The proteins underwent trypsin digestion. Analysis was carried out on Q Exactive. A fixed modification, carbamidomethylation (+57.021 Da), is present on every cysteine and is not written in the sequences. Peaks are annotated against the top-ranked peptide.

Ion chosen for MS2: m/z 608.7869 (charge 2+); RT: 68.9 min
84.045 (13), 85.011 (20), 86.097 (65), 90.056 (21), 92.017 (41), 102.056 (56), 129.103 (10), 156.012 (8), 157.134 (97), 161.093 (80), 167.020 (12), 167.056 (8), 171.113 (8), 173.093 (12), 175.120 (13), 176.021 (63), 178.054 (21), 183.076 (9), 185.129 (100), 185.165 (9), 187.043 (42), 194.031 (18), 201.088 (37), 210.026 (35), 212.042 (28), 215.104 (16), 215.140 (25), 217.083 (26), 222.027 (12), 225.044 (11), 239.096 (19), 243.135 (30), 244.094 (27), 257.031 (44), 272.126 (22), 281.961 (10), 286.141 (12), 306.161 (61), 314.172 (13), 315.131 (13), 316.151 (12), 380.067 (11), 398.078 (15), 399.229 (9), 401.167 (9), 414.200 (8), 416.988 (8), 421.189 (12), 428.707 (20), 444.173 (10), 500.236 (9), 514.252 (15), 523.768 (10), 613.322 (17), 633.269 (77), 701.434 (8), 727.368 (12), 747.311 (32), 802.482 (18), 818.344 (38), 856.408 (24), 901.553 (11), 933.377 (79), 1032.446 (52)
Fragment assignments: 185.129 -> b(2); 157.134 -> a(2); 933.377 -> y(8); 633.269 -> y(5); 86.097 -> immonium L/I; 306.161 -> y(2); 1032.446 -> y(9); 818.344 -> y(7); 747.311 -> y(6); 175.120 -> y(1); 421.189 -> y(3); 286.141 -> int. VDA; 401.167 -> y(7)-NH3^2+; 399.229 -> b(4)
Peptide: ALVDANPDDMR (high)
Molecular formula: C49H81N15O19S; Precursor error: +3.2 ppm; Share of listed intensity explained: 39%; Bond coverage: 8 of 10; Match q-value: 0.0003; Measured neutral mass: 1215.559 Da; Order taken from the database: A1-L2, P7-D8